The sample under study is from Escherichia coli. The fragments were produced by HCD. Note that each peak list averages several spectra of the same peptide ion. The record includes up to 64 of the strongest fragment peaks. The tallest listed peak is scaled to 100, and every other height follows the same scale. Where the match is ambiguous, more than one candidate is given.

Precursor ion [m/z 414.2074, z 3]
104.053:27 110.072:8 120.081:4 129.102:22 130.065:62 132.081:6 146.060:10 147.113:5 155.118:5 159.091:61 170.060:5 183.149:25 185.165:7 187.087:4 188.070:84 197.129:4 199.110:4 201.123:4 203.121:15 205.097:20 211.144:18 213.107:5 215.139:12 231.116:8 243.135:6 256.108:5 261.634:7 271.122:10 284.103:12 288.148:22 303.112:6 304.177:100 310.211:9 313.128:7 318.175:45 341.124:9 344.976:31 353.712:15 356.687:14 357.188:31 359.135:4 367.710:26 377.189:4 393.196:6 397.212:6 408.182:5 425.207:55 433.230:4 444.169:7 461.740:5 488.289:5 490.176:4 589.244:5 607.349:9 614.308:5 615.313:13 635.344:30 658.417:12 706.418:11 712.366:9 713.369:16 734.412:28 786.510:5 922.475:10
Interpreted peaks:
104.053 M immonium
110.072 H immonium
159.091 W immonium
187.087 y(1)-H2O
205.097 y(1)
213.107 b(3)++
261.634 b(4)++
271.122 b(2)-NH3
288.148 b(2)
303.112 MGN internal
310.211 PLV internal
318.175 b(5)++
359.135 y(3)-NH3
367.710 b(6)++
397.212 a(3)
408.182 b(3)-NH3
425.207 b(3)
433.230 b(7)++
461.740 b(8)++
490.176 y(4)-NH3
589.244 y(5)-NH3
607.349 a(5)
635.344 b(5)
706.418 a(6)
734.412 b(6)
922.475 b(8)
Proposed sequence: MRHPLVMGNW
Reliability: 0.99
Molecular formula: C55H85N17O12S2; Calculated mass: 1239.6005 Da; Matched intensity: 41%; From protein: Triosephosphate isomerase (tpiA, P0A858); Position in protein: 1-10; Organism: Escherichia coli